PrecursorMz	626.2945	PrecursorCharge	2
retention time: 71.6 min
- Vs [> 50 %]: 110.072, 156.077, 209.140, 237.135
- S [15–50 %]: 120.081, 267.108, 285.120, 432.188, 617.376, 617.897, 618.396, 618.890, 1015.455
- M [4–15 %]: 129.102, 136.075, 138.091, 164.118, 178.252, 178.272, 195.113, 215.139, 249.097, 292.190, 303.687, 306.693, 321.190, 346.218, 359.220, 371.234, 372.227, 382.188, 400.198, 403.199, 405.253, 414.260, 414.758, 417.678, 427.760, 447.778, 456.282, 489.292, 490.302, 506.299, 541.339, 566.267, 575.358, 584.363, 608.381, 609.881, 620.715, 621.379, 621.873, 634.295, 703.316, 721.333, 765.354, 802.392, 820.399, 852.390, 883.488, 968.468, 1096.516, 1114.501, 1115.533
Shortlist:
  HVYSFSVFEH	almost certain
Elemental formula: C60H78N14O16
Bond coverage: 8 of 9
Protein: Nck-associated protein 1-like (NCKAP1L, P55160)
Residues: 692-701
Species: Homo sapiens
Peaks accounted for: 110.07 immonium H | 120.08 immonium F | 136.08 immonium Y | 156.08 y1 | 209.14 a2 | 237.14 b2 | 267.11 y2-H2O | 285.12 y2 | 382.19 b3-H2O | 400.20 b3 | 432.19 y3 | 634.30 b5 | 703.32 b6-H2O | 721.33 b6 | 765.35 y6 | 802.39 b7-H2O | 820.40 b7 | 852.39 y7 | 1015.46 y8 | 1096.52 b9

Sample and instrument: Source organism: Homo sapiens. Sample details: clinical group: acute myeloid leukemia; extract: HLA-bound peptides (immunoprecipitation). Data were acquired on peptides that had not been treated with a protease. MS/MS fragmentation: HCD.